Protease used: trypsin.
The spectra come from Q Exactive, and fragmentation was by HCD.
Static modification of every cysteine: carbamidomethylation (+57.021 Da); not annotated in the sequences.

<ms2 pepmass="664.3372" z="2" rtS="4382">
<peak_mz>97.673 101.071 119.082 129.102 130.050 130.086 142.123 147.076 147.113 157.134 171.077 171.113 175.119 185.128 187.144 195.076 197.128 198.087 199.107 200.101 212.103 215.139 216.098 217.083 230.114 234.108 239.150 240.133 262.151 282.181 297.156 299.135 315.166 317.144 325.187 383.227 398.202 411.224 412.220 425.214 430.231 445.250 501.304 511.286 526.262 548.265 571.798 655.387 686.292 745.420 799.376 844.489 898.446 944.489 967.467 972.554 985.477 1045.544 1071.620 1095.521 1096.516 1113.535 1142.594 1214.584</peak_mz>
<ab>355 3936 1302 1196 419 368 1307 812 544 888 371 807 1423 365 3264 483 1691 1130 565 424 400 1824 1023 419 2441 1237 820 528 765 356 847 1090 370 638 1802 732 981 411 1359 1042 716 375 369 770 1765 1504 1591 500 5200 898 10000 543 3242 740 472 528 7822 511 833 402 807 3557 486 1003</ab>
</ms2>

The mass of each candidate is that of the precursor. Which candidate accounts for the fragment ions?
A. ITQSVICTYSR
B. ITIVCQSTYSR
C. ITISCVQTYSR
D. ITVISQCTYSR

A, that is, ITQSVICTYSR.

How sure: 0.99
Fragment matches:
- Imm-Q, 101.07
- y1+, 175.12
- a2+, 187.14
- b2-H2O+, 197.13
- internal-QS-H2O, 198.09
- internal-TQ-H2O, 212.10
- b2+, 215.14
- internal-QS, 216.10
- internal-TQ, 230.11
- y2+, 262.15
- internal-QSV-H2O, 297.16
- internal-TQS-H2O, 299.14
- internal-QSV, 315.17
- internal-TQS, 317.14
- b3-H2O+, 325.19
- b4-H2O+, 412.22
- y3+, 425.21
- b4+, 430.23
- b5-H2O+, 511.29
- y4+, 526.26
- y9-H2O++, 548.27
- y5+, 686.29
- y6+, 799.38
- y7+, 898.45
- y8-H2O+, 967.47
- y8+, 985.48
- y9-H2O+, 1095.52
- y9-NH3+, 1096.52
- y9+, 1113.54
- y10+, 1214.58